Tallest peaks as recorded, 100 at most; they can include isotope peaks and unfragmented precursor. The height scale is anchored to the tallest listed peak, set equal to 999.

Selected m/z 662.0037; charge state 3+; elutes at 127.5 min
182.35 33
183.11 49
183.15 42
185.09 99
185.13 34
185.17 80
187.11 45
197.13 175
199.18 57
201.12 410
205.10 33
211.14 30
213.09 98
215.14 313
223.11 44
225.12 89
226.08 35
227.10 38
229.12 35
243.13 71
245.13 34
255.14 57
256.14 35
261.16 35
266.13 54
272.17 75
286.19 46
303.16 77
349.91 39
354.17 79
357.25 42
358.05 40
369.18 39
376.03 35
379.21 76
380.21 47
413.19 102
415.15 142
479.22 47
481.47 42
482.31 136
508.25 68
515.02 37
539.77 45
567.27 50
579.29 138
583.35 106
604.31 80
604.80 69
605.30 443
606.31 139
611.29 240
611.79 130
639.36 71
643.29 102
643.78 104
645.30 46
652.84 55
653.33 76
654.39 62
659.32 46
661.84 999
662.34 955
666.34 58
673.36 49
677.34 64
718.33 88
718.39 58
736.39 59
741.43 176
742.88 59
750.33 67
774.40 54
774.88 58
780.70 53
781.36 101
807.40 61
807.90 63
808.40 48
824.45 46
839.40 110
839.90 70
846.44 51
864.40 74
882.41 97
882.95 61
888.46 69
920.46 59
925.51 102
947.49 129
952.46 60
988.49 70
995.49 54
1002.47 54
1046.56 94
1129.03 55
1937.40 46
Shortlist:
- HQFPGVDTLTM(ox)SATPIPR: confident
Intensity explained: 15% | Bond coverage: 13 of 17 | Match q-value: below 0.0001 | Observed mass: 1982.989 Da | Residues the ladder does not order: H1-Q2, P4-G5, P15-I16, P17-R18
Peak annotations:
272.17,y(2)
482.31,y(4)
583.35,y(5)
654.39,y(6)
741.43,y(7)
888.46,y(8)
266.13,b(2)
413.19,b(3)
567.27,b(5)
666.34,b(6)
781.36,b(7)
882.41,b(8)
995.49,b(9)
255.14,y(2)-NH3
925.51,y(9)-CH4SO
864.40,b(8)-H2O
539.77,b(10)-H2O++
Probable second peptide in the scan: DIPDSDVWM(ox)SHGDKVTQLPEGFR, charge 4, m/z 662.06; its peaks: b(2) 229.12, y(3) 379.21, y(4) 508.25, y(5) 605.30, y(6) 718.39, y(7) 846.44, y(8) 947.49, y(9) 1046.56

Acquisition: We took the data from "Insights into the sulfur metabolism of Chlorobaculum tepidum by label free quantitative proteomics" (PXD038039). Sampled organism(s): Chlorobaculum tepidum TLS. Sample conditions: material: whole cell lysate; time: 40 hours post incubation. The digest was prepared with trypsin. Fragment ions were generated by HCD.